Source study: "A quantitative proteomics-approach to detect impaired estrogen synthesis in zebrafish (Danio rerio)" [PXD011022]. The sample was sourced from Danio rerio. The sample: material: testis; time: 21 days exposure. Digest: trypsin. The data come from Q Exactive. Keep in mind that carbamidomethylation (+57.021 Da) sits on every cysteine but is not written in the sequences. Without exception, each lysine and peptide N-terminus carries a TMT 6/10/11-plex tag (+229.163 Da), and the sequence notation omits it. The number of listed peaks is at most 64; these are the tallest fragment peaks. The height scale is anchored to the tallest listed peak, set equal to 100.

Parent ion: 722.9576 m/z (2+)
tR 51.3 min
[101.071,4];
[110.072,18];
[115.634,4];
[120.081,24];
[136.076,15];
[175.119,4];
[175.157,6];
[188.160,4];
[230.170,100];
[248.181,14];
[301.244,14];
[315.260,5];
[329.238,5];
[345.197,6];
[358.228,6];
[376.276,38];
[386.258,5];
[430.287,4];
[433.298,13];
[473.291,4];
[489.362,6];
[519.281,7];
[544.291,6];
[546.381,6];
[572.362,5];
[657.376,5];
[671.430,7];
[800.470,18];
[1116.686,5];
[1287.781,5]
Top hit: VGSVVEVIGK
Assignment confidence: 99%
Competing matches: none in contention
PTMs: only the fixed ones
Calculated mass: 1443.9067 Da
Mass error: -4.2 ppm
Neutral mass: 1443.901 Da
Order taken from the database: none
Fragment matches: {"230.17": "tag ion", "376.28": "y1", "800.47": "b6", "301.24": "a1", "433.30": "y2", "671.43": "b5", "546.38": "y3", "572.36": "b4", "329.24": "b1", "1116.69": "y9", "386.26": "b2", "473.29": "b3"}